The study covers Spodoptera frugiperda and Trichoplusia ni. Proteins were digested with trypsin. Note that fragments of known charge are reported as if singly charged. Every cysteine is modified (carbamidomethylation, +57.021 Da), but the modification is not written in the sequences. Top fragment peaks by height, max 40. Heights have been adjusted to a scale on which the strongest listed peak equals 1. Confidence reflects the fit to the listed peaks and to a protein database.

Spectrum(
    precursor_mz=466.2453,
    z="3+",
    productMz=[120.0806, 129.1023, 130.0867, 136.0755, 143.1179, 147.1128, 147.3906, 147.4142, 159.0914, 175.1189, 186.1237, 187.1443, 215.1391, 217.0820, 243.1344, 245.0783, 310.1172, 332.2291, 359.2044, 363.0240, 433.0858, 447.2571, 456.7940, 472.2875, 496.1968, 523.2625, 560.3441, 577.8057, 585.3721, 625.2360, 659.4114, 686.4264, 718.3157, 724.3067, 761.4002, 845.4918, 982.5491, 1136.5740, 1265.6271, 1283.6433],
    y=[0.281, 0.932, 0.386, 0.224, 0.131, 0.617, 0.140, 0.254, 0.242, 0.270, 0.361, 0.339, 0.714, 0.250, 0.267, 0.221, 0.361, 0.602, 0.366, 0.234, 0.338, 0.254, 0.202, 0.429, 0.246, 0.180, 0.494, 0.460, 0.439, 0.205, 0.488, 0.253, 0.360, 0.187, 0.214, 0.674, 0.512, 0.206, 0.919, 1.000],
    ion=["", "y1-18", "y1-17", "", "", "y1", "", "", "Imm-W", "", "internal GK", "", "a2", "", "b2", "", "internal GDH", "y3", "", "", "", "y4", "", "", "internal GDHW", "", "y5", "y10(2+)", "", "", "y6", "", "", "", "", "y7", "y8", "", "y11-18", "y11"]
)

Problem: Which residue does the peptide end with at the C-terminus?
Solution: Lysine [K].

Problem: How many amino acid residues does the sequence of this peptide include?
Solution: 12 residues in total.

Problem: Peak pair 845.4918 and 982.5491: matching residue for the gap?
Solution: A residue mass of 137.0589, that of histidine (H), matches the observed gap of 137.0573.

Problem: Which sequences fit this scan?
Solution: LEGDHWVLN[+0.9840]GKK
P(correct): 99%
Could also be: none

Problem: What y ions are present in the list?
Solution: y1, y3, y4, y5, y6, y7, y8, y10 and y11.

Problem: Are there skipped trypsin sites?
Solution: 1 missed: after K11.